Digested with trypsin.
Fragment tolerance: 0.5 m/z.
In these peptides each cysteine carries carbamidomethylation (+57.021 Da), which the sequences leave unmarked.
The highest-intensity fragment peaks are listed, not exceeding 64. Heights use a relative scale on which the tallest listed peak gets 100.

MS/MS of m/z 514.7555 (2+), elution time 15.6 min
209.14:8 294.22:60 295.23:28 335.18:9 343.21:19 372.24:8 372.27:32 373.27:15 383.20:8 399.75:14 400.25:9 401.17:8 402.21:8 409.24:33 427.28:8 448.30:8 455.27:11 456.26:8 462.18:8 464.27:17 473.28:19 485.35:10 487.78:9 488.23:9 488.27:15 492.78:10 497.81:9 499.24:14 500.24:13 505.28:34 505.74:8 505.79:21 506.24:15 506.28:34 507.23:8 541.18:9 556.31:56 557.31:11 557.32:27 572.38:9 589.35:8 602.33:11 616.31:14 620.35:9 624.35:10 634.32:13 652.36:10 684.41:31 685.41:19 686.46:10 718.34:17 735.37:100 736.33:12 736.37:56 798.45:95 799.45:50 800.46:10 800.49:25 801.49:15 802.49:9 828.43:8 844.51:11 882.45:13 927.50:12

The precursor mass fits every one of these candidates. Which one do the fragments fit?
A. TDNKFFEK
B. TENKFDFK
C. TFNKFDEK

Option B, TENKFDFK.

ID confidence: confident, 99%
Fragment annotation:
294.22 → y(2)
409.24 → y(3)
556.31 → y(4)
684.41 → y(5)
798.45 → y(6)
399.75 → y(6)²⁺
927.50 → y(7)
464.27 → y(7)²⁺
473.28 → b(4)
620.35 → b(5)
735.37 → b(6)
882.45 → b(7)
455.27 → b(4)-H2O
602.33 → b(5)-H2O
718.34 → b(6)-NH3
505.28 → precursor-H2O²⁺
557.31 → y(4)+i
736.33 → b(6)+i
799.45 → y(6)+i